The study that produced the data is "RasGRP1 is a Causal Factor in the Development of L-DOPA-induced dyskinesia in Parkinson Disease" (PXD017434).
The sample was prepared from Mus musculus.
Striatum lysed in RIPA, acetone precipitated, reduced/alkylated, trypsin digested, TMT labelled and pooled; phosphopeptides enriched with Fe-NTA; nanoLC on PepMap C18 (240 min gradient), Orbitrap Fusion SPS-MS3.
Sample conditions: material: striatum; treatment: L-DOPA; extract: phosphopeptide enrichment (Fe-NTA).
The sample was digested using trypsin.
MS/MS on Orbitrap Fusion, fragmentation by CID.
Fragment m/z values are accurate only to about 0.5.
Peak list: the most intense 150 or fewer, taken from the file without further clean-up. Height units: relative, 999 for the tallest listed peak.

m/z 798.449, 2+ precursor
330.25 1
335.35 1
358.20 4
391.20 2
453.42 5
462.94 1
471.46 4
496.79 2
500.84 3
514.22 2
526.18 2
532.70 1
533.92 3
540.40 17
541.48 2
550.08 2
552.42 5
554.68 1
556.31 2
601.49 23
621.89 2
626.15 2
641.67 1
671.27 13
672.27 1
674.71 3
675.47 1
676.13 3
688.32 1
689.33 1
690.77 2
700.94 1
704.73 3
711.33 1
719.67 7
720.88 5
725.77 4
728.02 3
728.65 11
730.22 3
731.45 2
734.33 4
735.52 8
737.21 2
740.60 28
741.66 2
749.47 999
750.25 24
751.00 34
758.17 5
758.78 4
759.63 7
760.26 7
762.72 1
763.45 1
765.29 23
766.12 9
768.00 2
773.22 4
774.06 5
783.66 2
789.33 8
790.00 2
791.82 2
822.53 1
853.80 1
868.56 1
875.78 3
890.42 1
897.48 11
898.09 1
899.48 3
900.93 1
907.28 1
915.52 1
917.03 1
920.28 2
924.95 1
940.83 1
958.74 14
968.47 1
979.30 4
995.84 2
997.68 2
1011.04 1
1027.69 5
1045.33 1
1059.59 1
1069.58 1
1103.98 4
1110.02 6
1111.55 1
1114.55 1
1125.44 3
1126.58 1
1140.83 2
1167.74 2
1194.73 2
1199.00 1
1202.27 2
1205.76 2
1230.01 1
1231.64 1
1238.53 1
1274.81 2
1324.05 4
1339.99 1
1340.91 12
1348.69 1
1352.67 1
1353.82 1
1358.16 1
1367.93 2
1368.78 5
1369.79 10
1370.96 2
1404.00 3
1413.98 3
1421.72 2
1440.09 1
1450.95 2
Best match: [+229.1629]-QLS[+79.9663]K[+229.1629]PLSER, 90%
Modifications: a TMT 6/10/11-plex tag on the N-terminus, phosphorylation on S3 and a TMT 6/10/11-plex tag on K4 | Calculated mass: 1594.8850 Da | Share of listed intensity explained: 69% | From protein: Phosphofurin acidic cluster sorting protein 1 (Pacs1, Q8K212) | Residues: 515-523 | Species: Mus musculus | Measured neutral mass: 1594.883 Da | Residues whose order the peaks leave open: Q1-K4, P5-R9
Fragment matches: y5 at 601.49, parent-H3PO4 2+ at 749.47